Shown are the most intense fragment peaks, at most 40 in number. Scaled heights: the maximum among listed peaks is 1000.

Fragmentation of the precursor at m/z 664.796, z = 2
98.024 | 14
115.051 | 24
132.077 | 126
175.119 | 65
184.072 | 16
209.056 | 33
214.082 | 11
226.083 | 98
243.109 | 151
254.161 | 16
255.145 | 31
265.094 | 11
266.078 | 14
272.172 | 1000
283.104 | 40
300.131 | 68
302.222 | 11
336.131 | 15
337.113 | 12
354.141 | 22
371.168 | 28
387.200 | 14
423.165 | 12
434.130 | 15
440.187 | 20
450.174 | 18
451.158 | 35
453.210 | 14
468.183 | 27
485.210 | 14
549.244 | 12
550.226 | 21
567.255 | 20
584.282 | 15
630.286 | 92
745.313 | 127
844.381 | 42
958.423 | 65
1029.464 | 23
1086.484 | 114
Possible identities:
1. NQGANVDGADDPR, near certain, 99%
Formula: C51H81N19O23; Intensity explained: 83%; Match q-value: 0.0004; Observed mass: 1327.577 Da; Order not shown by the fragments: N1-Q2, G8-D10
Assigned peaks: 175.119 -> y1, 272.172 -> y2, 387.200 -> y3, 630.286 -> y6, 745.313 -> y7, 844.381 -> y8, 958.423 -> y9, 1029.464 -> y10, 1086.484 -> y11, 243.109 -> b2, 300.131 -> b3, 371.168 -> b4, 485.210 -> b5, 584.282 -> b6, 254.161 -> y2-18, 255.145 -> y2-17, 226.083 -> b2-17, 283.104 -> b3-17, 354.141 -> b4-17, 468.183 -> b5-17, 567.255 -> b6-17

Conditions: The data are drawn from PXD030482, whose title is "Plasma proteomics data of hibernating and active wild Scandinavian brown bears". Sampled organism(s): Ursus arctos arctos. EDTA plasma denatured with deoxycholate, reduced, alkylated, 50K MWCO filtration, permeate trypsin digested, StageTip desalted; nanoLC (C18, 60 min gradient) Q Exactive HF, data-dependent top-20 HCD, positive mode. The sample: material: blood plasma (EDTA); extract: 50K MWCO filter permeate. Peptides were generated by digestion with trypsin. Instrument and fragmentation method: Q Exactive HF, HCD.